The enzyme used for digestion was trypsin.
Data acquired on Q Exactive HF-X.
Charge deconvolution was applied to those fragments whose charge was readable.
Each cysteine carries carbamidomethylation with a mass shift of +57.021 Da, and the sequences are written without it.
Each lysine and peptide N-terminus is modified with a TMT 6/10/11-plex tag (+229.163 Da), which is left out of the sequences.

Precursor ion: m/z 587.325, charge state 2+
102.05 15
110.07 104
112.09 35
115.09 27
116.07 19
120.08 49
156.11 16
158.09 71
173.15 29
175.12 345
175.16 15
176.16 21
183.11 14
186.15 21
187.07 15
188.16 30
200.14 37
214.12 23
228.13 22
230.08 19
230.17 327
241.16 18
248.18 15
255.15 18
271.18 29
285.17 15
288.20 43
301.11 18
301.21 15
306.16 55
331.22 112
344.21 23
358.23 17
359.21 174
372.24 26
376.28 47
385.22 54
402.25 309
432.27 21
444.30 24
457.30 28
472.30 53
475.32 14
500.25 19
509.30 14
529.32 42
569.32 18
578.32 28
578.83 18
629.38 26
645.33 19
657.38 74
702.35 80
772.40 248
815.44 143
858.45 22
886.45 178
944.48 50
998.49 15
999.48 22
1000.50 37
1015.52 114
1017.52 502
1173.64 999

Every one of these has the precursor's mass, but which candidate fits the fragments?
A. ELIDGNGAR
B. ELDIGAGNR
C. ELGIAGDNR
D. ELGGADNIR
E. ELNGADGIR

The answer is D.

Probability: 99%
Assigned peaks:
- imm(E), 102.05
- imm(R-NH3), 112.09
- y1-NH3, 158.09
- y1, 175.12
- int(AD), 187.07
- int(NI-CO), 200.14
- int(NI), 228.13
- int(DN), 230.08
- tag ion, 230.17
- y2-NH3, 271.18
- y2, 288.20
- int(ADN), 301.11
- a1, 331.22
- b1, 359.21
- y3-NH3, 385.22
- y3, 402.25
- a2, 444.30
- b2, 472.30
- y4-NH3, 500.25
- b3, 529.32
- parent-H2O²⁺, 578.32
- a5, 629.38
- y6, 645.33
- b5, 657.38
- y7, 702.35
- b6, 772.40
- y8, 815.44
- a7, 858.45
- b7, 886.45
- parent, 1173.64